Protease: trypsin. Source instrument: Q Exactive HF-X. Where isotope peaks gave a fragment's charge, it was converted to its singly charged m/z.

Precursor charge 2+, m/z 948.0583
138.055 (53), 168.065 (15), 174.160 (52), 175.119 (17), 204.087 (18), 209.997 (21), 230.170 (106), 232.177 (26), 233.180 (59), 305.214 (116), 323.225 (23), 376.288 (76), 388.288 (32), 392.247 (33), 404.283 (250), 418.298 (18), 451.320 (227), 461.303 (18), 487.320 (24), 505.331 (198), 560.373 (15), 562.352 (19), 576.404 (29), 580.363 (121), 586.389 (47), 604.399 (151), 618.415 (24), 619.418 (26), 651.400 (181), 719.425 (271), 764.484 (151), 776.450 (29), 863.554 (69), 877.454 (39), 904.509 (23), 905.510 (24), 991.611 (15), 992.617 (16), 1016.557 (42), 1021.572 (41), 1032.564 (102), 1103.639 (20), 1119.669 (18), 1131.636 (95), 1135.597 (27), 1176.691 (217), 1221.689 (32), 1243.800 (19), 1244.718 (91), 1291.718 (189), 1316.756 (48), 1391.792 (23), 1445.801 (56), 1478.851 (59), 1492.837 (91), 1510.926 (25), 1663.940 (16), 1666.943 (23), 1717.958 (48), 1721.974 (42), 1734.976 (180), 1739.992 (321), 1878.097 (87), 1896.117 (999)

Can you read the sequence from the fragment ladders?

Precursor record: m/z 948.0583 | charge 2+ | neutral mass 1894.102 Da.

Stepping through the y ions from the C-terminus, beginning from water plus a proton (19.018):
y1 451.320: +432.302 = K(+304.21)
y2 580.363: +129.043 = E
y3 651.400: +71.037 = A
y4 764.484: +113.084 = L/I
y5 863.554: +99.070 = V
y6 991.611: +128.057 = Q
y7 1119.669: +128.058 = Q
y8 1176.691: +57.022 = G
y9 1291.718: +115.027 = a gap consistent with D
From the last y ion to the whole peptide (MH+): 603.39 = an open gap

b ladder from the N-terminus, baseline proton = 1.007:
b1 404.283: +403.276 = V with the terminal +304.21
b2 505.331: +101.048 = T
b3 604.399: +99.068 = V
b4 719.425: +115.026 = a gap consistent with D
b5 776.450: +57.025 = G
b6 904.509: +128.059 = Q
b7 1032.564: +128.055 = Q
b8 1131.636: +99.072 = V
b9 1244.718: +113.082 = L/I
(MH+ - H2O) less the final b ion: 632.38 = an open gap

The steps fix (+304.21)-VTV[gap 115.026]GQQVLAEK(+304.21), where a mass stands for residues that they leave open. L stands for leucine or isoleucine, which have the same mass.

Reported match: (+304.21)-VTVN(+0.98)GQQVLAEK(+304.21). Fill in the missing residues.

N(+0.98) accounts for the 115.026 gap (calc. 115.027).
Its calculated mass is 1894.102 Da, and the precursor gives 1894.102.

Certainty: 99%
What each peak is:
  451.320 y1 +K(+304.21)
  580.363 y2 +E
  651.400 y3 +A
  764.484 y4 +L
  863.554 y5 +V
  991.611 y6 +Q
  1119.669 y7 +Q
  1176.691 y8 +G
  1291.718 y9 +N(+0.98)
  404.283 b1 +(+304.21)-V
  505.331 b2 +T
  604.399 b3 +V
  719.425 b4 +N(+0.98)
  776.450 b5 +G
  904.509 b6 +Q
  1032.564 b7 +Q
  1131.636 b8 +V
  1244.718 b9 +L
  562.352 y2-18
  487.320 b2-18
  586.389 b3-18
  376.288 a1
  576.404 a3
  1103.639 a8
  305.214 tag ion
  905.510 b6 isotope
  992.617 y6 isotope